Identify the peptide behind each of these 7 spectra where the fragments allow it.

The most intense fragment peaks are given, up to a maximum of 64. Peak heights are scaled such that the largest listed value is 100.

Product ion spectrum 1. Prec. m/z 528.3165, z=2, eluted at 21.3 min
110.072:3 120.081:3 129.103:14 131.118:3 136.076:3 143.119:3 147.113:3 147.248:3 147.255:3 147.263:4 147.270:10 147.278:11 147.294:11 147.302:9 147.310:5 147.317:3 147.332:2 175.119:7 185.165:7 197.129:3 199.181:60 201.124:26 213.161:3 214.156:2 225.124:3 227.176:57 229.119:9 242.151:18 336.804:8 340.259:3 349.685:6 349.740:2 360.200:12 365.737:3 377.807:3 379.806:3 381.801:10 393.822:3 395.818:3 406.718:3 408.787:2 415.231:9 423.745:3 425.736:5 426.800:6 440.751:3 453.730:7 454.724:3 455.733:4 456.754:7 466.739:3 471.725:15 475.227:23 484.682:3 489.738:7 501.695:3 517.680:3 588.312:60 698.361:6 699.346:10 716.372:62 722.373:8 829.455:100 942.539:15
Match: ILLQIDNAR (0.80); LILQIDNAR (0.15)
These differ only by I and L, which have the same mass.
Observed mass: 1054.618 Da
Matched peaks under the best match: y1 175.119 | y3 360.200 | y4 475.227 | y5 588.312 | y6 716.372 | y7 829.455 | y7++ 415.231 | y8 942.539 | b2 227.176 | b3 340.259 | y6-H2O 698.361 | y6-NH3 699.346 | y6-H2O++ 349.685 | y7-NH3++ 406.718 | a2 199.181 | ID-CO internal 201.124 | LQ-CO internal 214.156 | ID internal 229.119 | LQ internal 242.151

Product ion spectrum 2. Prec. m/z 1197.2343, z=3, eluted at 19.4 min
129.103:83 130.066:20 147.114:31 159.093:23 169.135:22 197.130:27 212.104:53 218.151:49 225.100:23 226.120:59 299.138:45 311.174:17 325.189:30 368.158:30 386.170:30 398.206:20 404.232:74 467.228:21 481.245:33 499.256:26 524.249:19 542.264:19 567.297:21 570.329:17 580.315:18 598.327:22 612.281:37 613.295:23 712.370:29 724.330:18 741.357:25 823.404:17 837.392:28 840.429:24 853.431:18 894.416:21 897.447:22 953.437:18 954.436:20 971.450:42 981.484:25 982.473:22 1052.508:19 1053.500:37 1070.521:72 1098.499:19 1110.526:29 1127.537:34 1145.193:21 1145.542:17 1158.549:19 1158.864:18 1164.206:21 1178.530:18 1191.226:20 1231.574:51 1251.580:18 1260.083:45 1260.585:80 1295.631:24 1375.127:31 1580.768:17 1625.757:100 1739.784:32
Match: GAAGGGGGGGHWGVRAQEPGAAAAGPPAAE[Methyl]GEDGQDPHAK (0.10); GAAGGGGGGGHWGVRAQEPGAAAAGPPAAEGE[Methyl]DGQDPHAK (0.10); GAAGGGGGGGHWGVRAQEPGAAAAGPPAAEGED[Methyl]GQDPHAK (0.10); FYC[Carbamidomethyl]C[Carbamidomethyl]PIEGC[Carbamidomethyl]PRGPDRPFSQFSLVKQHFMK with an M+1 precursor (0.05); something else (0.65)
Observed mass: 3588.681 Da
Matched peaks under the best match: y1 147.114 | y2 218.151 | y5 567.297 | y25++ 1178.530 | b21++ 894.416 | y1-H2O 129.103 | b30-H2O++ 1260.083 | b30-NH3++ 1260.585 | precursor-H2O+++ 1191.226 | imm. W 159.093

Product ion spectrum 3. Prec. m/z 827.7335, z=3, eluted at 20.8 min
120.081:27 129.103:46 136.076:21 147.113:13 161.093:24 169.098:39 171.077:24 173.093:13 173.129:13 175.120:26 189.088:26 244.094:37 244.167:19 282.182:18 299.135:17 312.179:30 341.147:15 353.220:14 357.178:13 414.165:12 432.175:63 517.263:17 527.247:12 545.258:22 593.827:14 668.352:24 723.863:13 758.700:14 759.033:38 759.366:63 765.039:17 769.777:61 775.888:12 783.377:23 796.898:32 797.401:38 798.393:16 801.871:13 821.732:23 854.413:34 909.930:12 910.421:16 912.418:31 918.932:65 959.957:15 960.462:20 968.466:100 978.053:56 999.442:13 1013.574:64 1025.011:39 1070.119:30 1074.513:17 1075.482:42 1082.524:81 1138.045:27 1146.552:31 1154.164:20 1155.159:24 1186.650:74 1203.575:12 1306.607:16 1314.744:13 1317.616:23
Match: STQDIVEDFKNKYEDEINHR with an M+1 precursor (0.99)
Observed mass: 2480.179 Da (M+1 peak)
Matched peaks: y1 175.120 | y2 312.179 | y5 668.352 | y6 783.377 | y7 912.418 | y8 1075.482 | y9 1203.575 | y10 1317.616 | y12++ 796.898 | y13++ 854.413 | y14++ 918.932 | y15++ 968.466 | y16++ 1025.011 | y17++ 1082.524 | y18++ 1146.552 | b2 189.088 | b4 432.175 | b5 545.258 | y14-H2O++ 909.930 | y14-NH3++ 910.421 | y15-NH3++ 959.957 | y18-NH3++ 1138.045 | b2-H2O 171.077 | b3-H2O 299.135 | b4-H2O 414.165 | b5-H2O 527.247 | b13-H2O++ 775.888 | a2 161.093 | a5 517.263 | QD internal 244.094 | QDI internal 357.178 | imm. F 120.081 | imm. Y 136.076 | y12++ isotope 797.401 | y15-NH3++ isotope 960.462

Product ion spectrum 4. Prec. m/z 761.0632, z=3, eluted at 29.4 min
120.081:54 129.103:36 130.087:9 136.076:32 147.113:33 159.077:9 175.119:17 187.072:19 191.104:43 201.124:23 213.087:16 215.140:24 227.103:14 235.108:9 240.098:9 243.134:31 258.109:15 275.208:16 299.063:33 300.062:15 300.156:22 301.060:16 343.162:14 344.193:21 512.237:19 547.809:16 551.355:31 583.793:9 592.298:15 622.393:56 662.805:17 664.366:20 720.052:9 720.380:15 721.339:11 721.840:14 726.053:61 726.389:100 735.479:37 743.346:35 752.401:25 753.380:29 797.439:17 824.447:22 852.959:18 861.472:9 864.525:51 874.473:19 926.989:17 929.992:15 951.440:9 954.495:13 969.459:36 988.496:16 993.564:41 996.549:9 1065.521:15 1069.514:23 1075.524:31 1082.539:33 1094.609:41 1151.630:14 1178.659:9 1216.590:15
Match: ADLEMQIE[Carbamidomethyl]SLTEELAYLKK (0.70); something else (0.30)
Observed mass: 2280.168 Da
Matched peaks: y1 147.113 | y2 275.208 | y4 551.355 | y5 622.393 | y6 735.479 | y7 864.525 | y8 993.564 | y9 1094.609 | y9++ 547.809 | y13++ 797.439 | y14++ 861.472 | y15++ 926.989 | b2 187.072 | b3 300.156 | y1-H2O 129.103 | y1-NH3 130.087 | y14-NH3++ 852.959 | a2 159.077 | imm. Y 136.076

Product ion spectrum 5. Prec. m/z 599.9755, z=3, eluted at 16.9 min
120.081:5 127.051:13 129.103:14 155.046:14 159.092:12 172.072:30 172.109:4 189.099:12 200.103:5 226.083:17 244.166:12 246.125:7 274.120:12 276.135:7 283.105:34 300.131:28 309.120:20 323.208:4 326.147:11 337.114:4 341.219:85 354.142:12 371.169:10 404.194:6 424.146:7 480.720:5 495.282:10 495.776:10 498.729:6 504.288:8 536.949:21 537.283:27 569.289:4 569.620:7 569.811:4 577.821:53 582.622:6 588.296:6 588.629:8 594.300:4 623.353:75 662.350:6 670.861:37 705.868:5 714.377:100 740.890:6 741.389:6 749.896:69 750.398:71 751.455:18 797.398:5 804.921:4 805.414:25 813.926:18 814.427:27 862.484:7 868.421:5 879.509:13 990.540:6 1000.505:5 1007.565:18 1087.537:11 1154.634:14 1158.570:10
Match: MVNFTVDQIRAIM[Oxidation]DK with an M+1 precursor (0.30); something else (0.70)
Observed mass: 1796.905 Da (M+1 peak)
Matched peaks: y7 862.484 | y8 990.540 | y8++ 495.776 | y1-H2O 129.103 | y9-H2O 1087.537 | b10-NH3++ 594.300 | imm. F 120.081

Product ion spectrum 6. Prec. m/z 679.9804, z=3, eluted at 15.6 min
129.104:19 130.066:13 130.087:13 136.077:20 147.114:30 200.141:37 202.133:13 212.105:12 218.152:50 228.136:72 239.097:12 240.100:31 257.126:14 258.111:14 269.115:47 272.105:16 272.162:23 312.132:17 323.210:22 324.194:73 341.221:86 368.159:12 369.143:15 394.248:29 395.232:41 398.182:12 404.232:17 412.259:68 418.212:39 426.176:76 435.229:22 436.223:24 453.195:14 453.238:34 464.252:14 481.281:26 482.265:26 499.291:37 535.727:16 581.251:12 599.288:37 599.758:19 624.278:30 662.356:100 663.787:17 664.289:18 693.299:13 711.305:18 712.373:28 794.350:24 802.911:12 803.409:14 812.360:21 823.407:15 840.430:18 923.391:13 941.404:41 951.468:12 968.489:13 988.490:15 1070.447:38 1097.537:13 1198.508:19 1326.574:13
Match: GGGTHRSGQGAFGNM[Oxidation]C[Carbamidomethyl]RGGR with an M+2 precursor (0.60); something else (0.40)
Observed mass: 2036.919 Da (M+2 peak)
Matched peaks: y8 923.391 | y9 1070.447 | y9++ 535.727 | y11 1198.508 | y11++ 599.758 | y12 1326.574 | y12++ 663.787 | y6-NH3++ 368.159 | b8-NH3 693.299 | y12++ isotope 664.289

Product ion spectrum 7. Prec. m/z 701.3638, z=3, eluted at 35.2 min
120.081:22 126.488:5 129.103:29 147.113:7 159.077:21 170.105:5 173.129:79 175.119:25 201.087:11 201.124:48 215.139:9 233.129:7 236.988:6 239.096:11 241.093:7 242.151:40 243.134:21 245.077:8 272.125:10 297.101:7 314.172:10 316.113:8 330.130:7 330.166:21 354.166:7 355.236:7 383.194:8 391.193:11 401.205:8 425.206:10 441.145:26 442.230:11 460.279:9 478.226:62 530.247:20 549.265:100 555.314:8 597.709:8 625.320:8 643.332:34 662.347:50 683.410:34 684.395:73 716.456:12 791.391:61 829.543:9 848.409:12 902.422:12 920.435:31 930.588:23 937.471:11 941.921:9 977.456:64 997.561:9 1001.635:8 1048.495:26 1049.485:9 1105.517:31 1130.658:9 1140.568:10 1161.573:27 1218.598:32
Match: SLEAEILQLQE[Carbamidomethyl]ELASSER (0.50); SLEAEILQLQEE[Carbamidomethyl]LASSER (0.20); something else (0.30)
Localization is not certain.
Observed mass: 2101.070 Da
Matched peaks under the best match: y1 175.119 | y3 391.193 | y4 478.226 | y5 549.265 | y6 662.347 | y7 791.391 | y8 977.456 | y9 1105.517 | y10 1218.598 | b2 201.124 | b3 330.166 | b4 401.205 | b5 530.247 | b6 643.332 | b9 997.561 | b4-H2O 383.194 | b6-H2O 625.320 | a2 173.129 | AS internal 159.077 | EA internal 201.087 | LE-CO internal 215.139 | LQ internal 242.151 | LE internal 243.134 | LEA internal 314.172 | E[Carbamidomethyl]E internal 316.113 | EAE internal 330.130 | ILQ internal 355.236

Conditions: This sample is of Sus scrofa domesticus origin. Porcine IPEC-J2 cells overexpressing Flag-tagged BIRC6-236aa were infected with the virus. Lysates were immunoprecipitated with anti-Flag or control IgG in two replicates to identify interacting proteins, and one run analysed BIRC6-236aa peptides. IPEC-J2 cells transfected with Flag-BIRC6-236aa for 48 h, then infected with TGEV at 1 MOI for 12 h. Lysates immunoprecipitated with anti-Flag or IgG on protein A/G agarose, run on SDS-PAGE, trypsin digested, nanoLC-MS/MS on Orbitrap (DDA). Digestion was done with trypsin. MS instrument: Orbitrap Fusion Lumos | fragmentation: HCD.